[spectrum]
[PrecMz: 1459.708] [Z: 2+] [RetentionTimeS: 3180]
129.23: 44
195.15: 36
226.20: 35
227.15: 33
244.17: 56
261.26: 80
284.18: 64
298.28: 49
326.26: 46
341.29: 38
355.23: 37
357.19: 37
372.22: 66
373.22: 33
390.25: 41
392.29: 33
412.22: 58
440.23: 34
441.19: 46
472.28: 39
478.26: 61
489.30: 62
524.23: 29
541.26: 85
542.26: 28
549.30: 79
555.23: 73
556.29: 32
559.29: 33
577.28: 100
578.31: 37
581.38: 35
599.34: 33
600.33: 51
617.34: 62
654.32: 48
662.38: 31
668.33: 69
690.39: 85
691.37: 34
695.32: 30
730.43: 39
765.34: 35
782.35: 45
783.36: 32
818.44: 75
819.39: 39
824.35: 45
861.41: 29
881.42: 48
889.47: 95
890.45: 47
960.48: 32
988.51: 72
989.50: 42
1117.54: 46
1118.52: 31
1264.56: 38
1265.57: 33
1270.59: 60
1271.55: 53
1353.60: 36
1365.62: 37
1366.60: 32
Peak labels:
mz,ion
195.15,b(2)
261.26,y(2)
390.25,y(3)
478.26,b(5)
489.30,y(4)
559.29,b(6)-H2O
577.28,b(6)
578.31,b(6) isotope
617.34,y(5)
690.39,b(7)
691.37,b(7) isotope
730.43,y(6)
818.44,b(8)
819.39,b(8) isotope
861.41,a(9)
889.47,b(9)
890.45,b(9) isotope
988.51,b(10)
989.50,b(10) isotope
1117.54,b(11)
1118.52,b(11) isotope
1264.56,b(12)
1265.57,b(12) isotope
1270.59,y(11)
1271.55,y(11) isotope
1365.62,b(13)
1366.60,b(13) isotope
Possible identities: {"HGGPEVLQAVEFTPADPAENEIQVENK": "very high"}
PTMs: none
Backbone bonds with an ion: 16 of 26
Protein match: Quinone oxidoreductase 1 (qorA, P28304)
Position in protein: 10-36
Organism: Escherichia coli
Precursor neutral mass: 2917.401 Da

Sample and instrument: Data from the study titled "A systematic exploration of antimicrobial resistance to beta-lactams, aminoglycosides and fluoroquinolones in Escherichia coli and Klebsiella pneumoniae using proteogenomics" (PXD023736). Taxon: Escherichia coli. Recorded for this sample: material: cell pellet; medium: Mueller-Hinton II broth; time: overnight culture. Digested with trypsin. MS/MS on Orbitrap Fusion Lumos, fragmentation by HCD. Expect fragment mass errors of up to 0.5 m/z.